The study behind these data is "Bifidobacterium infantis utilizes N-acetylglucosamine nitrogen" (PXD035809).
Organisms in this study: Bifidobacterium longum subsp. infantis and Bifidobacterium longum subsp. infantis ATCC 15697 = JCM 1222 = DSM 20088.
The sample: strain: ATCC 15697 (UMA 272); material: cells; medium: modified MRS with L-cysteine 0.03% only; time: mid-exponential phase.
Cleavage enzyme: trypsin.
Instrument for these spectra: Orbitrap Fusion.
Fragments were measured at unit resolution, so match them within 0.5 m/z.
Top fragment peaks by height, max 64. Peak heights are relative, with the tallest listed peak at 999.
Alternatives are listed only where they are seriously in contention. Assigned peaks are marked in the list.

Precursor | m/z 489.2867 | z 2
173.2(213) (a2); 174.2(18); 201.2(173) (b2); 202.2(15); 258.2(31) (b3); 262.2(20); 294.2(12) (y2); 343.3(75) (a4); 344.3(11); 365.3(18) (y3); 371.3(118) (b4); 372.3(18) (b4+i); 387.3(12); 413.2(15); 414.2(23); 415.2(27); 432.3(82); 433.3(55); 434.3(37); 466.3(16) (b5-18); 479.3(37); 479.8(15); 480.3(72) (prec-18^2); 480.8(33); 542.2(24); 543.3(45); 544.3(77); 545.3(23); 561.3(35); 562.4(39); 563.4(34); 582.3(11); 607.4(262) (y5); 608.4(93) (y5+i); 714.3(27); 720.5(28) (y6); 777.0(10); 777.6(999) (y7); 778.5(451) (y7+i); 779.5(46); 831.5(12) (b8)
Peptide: SIGIIEAFK
Confidence in the match: very high
Next best: n/a
PTMs: none
Chemical formula: C46H76N10O13
Theoretical neutral mass: 976.5593 Da
Mass error: -0.5 ppm
Share of listed intensity explained: 77%
Cleavages seen: 6 of 8
Observed mass: 976.559 Da